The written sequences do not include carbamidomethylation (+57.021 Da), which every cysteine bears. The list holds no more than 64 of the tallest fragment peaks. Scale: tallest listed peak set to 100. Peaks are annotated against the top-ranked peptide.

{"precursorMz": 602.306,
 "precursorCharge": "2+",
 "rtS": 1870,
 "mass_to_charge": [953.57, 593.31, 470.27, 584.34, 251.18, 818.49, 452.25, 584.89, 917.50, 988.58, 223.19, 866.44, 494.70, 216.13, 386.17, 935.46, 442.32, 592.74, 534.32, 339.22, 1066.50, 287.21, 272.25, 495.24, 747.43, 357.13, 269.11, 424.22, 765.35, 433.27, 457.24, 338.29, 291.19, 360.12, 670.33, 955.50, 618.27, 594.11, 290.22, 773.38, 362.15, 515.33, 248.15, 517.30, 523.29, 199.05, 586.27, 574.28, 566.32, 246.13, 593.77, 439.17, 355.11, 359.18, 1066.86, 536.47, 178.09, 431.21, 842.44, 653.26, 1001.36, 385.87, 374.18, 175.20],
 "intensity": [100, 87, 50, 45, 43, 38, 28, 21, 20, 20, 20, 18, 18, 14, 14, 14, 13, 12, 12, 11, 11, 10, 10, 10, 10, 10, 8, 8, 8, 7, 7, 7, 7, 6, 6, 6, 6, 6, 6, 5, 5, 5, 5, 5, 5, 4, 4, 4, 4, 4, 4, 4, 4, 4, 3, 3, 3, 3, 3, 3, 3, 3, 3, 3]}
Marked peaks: 175.20 (y1); 272.25 (y2); 517.30 (y5); 618.27 (y6); 765.35 (y7); 866.44 (y8); 953.57 (y9); 1066.50 (y10); 251.18 (b2); 338.29 (b3); 439.17 (b4); 586.27 (b5); 747.43 (y7-H2O); 935.46 (y9-H2O); 223.19 (a2); 593.31 (p-H2O^2)
Call: HLSTFTSGTPR
ID confidence: 99%
Close rivals: none in contention
Explained intensity: 41% | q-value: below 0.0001 | From protein: inorganic diphosphatase (AB1Y20_020116, A0AB34JWA3) | Position in protein: 242-252 | Stretches of unproven order: S7-T9

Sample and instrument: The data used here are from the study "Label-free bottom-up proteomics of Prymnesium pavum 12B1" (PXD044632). Organism(s): Prymnesium parvum. Experimental condition: strain: 12B1; material: lyophilized cell pellet; extract: tryptic peptides (urea/SDS lysate). Proteolysis was carried out with trypsin. For these measurements the instrument was Orbitrap Fusion and fragmentation was done by CID. Fragment tolerance: 0.5 m/z.